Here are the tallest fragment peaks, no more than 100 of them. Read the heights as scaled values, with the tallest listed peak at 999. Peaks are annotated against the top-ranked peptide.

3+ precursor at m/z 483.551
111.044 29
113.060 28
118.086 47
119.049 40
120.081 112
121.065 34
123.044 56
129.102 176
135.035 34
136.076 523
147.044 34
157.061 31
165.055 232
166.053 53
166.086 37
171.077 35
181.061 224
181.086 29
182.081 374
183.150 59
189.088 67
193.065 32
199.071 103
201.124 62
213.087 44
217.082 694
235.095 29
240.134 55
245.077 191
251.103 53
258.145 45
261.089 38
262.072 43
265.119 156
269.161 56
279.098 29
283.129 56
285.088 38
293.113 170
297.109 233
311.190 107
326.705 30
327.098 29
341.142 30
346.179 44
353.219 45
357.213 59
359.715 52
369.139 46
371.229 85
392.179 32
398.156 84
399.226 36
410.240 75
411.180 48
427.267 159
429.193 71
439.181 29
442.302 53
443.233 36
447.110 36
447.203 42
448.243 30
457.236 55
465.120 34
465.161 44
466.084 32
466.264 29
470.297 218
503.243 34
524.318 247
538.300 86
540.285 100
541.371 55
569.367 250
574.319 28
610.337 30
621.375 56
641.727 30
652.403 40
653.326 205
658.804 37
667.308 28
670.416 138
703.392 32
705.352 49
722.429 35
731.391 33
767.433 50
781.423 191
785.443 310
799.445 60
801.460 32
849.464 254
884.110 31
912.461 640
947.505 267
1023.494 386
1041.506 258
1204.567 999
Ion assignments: 136.076: immonium Y, 182.081: y1, 201.124: internal-VT, 217.082: a2, 245.077: b2, 261.089: internal-EM, 265.119: y2-H2O, 283.129: y2, 293.113: internal-EY, 538.300: y4, 653.326: y5, 667.308: y10(2+), 781.423: y6, 912.461: y7, 1023.494: y8-H2O, 1041.506: y8, 1204.567: y9
Best hit: DEYEMKDRVTY
Estimated probability: 99%
Elemental formula: C62H93N15O23S
Theoretical neutral mass: 1447.6289 Da
Explained intensity: 46%
Backbone bonds with an ion: 9 of 10
Protein match: Dedicator of cytokinesis protein 8 (DOCK8, Q8NF50)
Location: 1873-1883
Organism: Homo sapiens
Probable co-eluting peptide: KEIVVTDY, 2+, precursor 483.76. Ions: 258.145: b2, 297.109: y2, 371.229: b3, 398.156: y3, 470.297: b4, 569.367: b5, 670.416: b6, 785.443: b7

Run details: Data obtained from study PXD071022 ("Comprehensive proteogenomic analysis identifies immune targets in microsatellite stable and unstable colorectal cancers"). Sampled organism(s): Homo sapiens. Sample conditions: material: primary tumor tissue (rectum); clinical group: rectum adenocarcinoma; extract: HLA class I peptides (W6/32 immunoprecipitation). The peptides were measured without protease digestion. Spectrometer: Orbitrap Ascend.